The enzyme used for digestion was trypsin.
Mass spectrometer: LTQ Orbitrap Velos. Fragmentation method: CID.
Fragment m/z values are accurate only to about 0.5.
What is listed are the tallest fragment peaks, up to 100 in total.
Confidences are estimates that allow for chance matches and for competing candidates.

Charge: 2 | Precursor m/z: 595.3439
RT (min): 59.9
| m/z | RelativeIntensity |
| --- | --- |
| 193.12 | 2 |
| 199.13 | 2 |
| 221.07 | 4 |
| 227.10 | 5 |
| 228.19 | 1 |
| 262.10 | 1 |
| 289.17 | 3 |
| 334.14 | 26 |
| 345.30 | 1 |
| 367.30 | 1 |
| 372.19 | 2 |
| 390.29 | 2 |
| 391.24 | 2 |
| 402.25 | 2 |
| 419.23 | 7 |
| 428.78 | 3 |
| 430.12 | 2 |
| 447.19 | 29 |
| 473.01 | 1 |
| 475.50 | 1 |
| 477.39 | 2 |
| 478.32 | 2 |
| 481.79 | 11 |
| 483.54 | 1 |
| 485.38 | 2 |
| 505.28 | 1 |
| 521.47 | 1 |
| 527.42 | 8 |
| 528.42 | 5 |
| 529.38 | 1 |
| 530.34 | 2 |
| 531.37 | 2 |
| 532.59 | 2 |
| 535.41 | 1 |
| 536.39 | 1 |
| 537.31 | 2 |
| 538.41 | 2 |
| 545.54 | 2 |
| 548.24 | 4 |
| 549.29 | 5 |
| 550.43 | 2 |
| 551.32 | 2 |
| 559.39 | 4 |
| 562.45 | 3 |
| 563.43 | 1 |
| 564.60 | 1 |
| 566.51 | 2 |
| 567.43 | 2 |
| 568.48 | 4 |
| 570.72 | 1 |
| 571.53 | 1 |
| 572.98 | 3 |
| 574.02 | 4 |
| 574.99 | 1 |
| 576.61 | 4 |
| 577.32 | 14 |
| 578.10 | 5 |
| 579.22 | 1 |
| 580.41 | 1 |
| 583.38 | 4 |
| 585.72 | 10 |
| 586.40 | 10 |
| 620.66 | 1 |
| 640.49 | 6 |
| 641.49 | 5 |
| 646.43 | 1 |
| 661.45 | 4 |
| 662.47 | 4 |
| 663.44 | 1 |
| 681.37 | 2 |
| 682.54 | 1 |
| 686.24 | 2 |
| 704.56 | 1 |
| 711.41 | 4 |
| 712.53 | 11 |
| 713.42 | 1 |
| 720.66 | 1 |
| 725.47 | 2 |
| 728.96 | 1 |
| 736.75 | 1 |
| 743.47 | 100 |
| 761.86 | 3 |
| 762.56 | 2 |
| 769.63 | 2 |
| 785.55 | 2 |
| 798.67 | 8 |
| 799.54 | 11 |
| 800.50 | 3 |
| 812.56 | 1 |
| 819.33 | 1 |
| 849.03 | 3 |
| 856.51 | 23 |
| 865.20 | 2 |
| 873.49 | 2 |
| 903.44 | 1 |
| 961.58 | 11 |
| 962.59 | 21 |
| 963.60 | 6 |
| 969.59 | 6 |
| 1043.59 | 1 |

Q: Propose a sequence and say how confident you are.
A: {"GYLLPTDLGIK": "99%"}

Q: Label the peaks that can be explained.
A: 743.47 is y7+; 372.19 is y7++; 856.51 is y8+; 428.78 is y8++; 969.59 is y9+; 485.38 is y9++; 221.07 is b2+; 334.14 is b3+; 447.19 is b4+; 725.47 is y7-H2O+; 193.12 is a2+; 419.23 is a4+; 586.40 is precursor-H2O++

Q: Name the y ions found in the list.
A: y7, y8 and y9.

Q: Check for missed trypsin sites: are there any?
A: Missed cleavages: none.

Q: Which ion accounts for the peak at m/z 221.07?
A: You are looking at b2+ at m/z 221.07, which corresponds to the first 2 residues (GY), charge 1+.